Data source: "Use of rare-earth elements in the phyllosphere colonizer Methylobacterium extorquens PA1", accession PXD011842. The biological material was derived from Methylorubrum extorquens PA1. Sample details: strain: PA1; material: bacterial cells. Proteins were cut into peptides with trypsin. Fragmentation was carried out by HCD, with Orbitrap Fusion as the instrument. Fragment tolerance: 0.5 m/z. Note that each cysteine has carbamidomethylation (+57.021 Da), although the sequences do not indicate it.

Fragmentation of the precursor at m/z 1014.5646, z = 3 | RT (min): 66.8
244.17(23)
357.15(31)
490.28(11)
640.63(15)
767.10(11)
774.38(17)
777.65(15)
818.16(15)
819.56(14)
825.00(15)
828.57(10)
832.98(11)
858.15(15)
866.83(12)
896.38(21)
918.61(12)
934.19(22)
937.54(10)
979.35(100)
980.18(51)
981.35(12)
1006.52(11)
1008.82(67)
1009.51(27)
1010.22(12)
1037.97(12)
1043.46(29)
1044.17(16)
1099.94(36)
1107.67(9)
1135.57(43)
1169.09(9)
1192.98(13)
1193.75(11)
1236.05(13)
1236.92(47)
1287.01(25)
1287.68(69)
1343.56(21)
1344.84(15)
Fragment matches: y11 at 1107.67; y18^2+ at 866.83; y20^2+ at 979.35; y21^2+ at 1043.46; y22^2+ at 1099.94; y23^2+ at 1135.57; y24^2+ at 1192.98; y25^2+ at 1236.05; y26^2+ at 1287.01; y27^2+ at 1343.56; b2 at 244.17; b3 at 357.15; b15^2+ at 777.65; parent-18^3+ at 1008.82
Best hit: NELLTSDALKPQVSGGPARPPLVLASASPR
ID confidence: probable
Modifications: none
Theoretical neutral mass: 3040.6669 Da
Mass error: +1.7 ppm
Share of listed intensity explained: 47%
Bonds covered: 12 of 29
Source protein: dTTP/UTP pyrophosphatase (BK022_13555, A0A1S1P5B2)
Protein's organism: Methylorubrum extorquens
Measured neutral mass: 3040.672 Da
Stretches of unproven order: N1-E2, P11-Q12, V13-G15, G16-R19, P20-R30